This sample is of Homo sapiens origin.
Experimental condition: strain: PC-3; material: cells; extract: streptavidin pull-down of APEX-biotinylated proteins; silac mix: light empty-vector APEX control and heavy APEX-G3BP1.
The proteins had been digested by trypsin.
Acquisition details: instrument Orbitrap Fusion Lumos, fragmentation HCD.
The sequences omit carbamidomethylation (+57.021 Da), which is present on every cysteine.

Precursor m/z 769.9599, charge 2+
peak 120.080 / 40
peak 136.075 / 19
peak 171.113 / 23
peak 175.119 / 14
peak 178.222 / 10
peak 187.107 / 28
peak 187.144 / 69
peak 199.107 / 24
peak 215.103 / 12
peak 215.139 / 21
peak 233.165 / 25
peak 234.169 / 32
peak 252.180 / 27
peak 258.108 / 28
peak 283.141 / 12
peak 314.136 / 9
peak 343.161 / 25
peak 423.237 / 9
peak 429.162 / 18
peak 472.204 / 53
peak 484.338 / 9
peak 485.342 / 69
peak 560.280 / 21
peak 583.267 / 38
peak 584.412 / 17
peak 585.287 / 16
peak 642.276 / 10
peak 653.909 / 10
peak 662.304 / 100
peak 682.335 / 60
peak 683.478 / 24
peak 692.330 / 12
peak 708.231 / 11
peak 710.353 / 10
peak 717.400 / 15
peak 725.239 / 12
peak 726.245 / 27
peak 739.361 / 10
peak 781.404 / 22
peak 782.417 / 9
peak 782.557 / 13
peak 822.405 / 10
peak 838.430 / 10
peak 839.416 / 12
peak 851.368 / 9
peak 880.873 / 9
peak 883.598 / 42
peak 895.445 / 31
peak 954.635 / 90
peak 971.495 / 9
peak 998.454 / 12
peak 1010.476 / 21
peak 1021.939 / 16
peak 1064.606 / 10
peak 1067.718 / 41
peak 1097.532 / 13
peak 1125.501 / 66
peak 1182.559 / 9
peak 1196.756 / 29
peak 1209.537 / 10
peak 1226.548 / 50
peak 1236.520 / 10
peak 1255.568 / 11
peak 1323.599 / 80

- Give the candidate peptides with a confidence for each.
  DVQEIATVVVPK(+8)PK(+8)
ID confidence: confident, 99%

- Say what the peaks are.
  y(2) = 252.180, y(4) = 485.342, y(5) = 584.412, y(6) = 683.478, y(7) = 782.557, y(8) = 883.598, y(9) = 954.635, y(10) = 1067.718, y(11) = 1196.756, b(2) = 215.103, b(3) = 343.161, b(4) = 472.204, b(5) = 585.287, y(2)-H2O = 234.169, y(12)-H2O²⁺ = 653.909, b(7)-H2O = 739.361, b(8)-H2O = 838.430, b(8)-NH3 = 839.416, a(2) = 187.107

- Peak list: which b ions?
  b2, b3, b4 and b5.

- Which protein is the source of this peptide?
  Protein LLP homolog (LLPH, Q9BRT6), residues 43 to 56.

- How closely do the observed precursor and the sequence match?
  The calculated value is m/z 769.9598, and the resulting error is +0.1 ppm.